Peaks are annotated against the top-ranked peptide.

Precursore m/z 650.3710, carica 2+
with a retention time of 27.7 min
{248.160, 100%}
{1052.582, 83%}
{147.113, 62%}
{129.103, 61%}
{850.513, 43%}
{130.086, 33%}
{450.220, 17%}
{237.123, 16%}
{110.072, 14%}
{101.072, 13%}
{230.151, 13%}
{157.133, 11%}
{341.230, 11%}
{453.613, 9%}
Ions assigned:
* 147.113 = y1
* 248.160 = y2
* 450.220 = y4
* 341.230 = b3
* 850.513 = b8
* 1052.582 = b10
* 129.103 = y1-H2O
* 130.086 = y1-NH3
* 230.151 = y2-H2O
* 157.133 = a2
Potential peptides:
* ALRPLIADSDTK | 90%
Molecular formula: C56H98N16O19
Theoretical neutral mass: 1298.7194 Da
Share of listed intensity explained: 89%
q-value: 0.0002
Observed mass: 1298.727 Da
Residues whose order the peaks leave open: A1-R3, P4-D8, S9-D10

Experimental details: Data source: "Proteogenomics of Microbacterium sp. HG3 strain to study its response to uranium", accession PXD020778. Sample species: Microbacterium sp. The sample: strain: HG3. The proteins had been digested by trypsin. What were the spectra measured on? Q Exactive HF.